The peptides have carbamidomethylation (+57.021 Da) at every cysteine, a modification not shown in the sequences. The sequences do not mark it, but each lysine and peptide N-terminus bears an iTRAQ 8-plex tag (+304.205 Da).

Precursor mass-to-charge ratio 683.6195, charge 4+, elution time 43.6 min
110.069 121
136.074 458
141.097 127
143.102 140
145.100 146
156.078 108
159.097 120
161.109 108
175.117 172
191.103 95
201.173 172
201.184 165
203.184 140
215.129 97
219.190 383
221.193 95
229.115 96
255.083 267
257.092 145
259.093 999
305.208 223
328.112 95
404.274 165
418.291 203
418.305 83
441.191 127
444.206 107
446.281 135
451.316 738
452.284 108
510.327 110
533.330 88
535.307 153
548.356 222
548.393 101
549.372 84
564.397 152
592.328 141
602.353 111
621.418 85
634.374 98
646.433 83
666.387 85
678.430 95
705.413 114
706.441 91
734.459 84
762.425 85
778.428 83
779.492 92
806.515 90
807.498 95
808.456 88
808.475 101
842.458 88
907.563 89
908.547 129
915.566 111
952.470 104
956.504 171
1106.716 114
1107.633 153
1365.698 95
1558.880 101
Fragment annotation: y1 = 451.316; imm. Y = 136.074; intact tag = 305.208; b6 = 956.504; b7²⁺ = 535.307; y2 = 564.397; b3 = 592.328; imm. H = 110.069; b4 = 705.413; b12 = 1558.880; y4 = 678.430; b5 = 842.458; y3 = 621.418
Sequences that fit:
#1 SEAIHNIIFTAGFNAYGGLK, 0.90
Modifications: only the fixed ones; Molecular formula: C112[13C]14H195N31[15N]2O34; Monoisotopic mass: 2730.4955 Da; Error: -17.0 ppm; Explained intensity: 27%; Bond coverage: 10 of 19; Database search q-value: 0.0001; Observed mass: 2730.449 Da; Order not fixed by the main ion series: S1-A3, I8-G12, F13-Y16

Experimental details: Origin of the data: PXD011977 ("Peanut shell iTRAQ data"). The sample derives from Arachis hypogaea. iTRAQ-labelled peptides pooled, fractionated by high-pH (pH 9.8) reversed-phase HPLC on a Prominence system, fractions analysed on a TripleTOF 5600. Experimental condition: run type: fraction series; material: shell; extract: high-pH reversed-phase peptide fraction; itraq channels: mixed treatment conditions. The proteins underwent trypsin digestion. Instrument | TripleTOF 5600.